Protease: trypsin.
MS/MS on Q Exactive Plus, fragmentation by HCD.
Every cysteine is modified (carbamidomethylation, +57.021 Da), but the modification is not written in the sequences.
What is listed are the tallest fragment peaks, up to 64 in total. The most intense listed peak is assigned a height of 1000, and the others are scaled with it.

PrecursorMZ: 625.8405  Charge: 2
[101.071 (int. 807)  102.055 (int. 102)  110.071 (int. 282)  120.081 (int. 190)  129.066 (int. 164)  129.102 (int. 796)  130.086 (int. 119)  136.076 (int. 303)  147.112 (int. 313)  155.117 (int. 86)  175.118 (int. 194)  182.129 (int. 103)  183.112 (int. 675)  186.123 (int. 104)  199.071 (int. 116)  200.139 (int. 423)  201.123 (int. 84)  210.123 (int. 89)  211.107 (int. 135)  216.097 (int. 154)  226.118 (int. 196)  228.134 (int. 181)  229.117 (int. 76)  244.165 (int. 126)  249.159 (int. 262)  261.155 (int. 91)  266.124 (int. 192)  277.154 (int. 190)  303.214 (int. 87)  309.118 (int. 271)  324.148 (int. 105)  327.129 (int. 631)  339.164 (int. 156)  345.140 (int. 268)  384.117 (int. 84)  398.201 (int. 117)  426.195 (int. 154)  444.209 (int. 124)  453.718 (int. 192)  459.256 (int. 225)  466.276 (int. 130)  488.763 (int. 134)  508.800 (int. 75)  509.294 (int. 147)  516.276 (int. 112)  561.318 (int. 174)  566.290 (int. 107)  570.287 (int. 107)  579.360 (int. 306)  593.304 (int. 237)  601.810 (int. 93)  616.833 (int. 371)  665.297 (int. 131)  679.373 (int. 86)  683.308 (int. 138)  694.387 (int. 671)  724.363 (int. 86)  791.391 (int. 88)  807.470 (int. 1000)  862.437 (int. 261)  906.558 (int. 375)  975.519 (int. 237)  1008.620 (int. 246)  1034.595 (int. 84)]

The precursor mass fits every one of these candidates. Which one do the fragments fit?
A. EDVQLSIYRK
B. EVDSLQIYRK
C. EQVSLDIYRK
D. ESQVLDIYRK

D = ESQVLDIYRK. b and y ions matched to peaks: 5 for A, 6 for B, 8 for C and 10 for D.

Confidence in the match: near certain
Peaks accounted for:
imm. Q: 101.071
a1: 102.055
y1-H2O: 129.102
y1-NH3: 130.086
imm. Y: 136.076
y1: 147.112
b2-H2O: 199.071
y2: 303.214
b3-H2O: 327.129
b3: 345.140
b4-H2O: 426.195
b4: 444.209
y3: 466.276
y8-H2O++: 508.800
y8-NH3++: 509.294
y9++: 561.318
y4: 579.360
prec-H2O++: 616.833
y5: 694.387
y6: 807.470
y8: 1034.595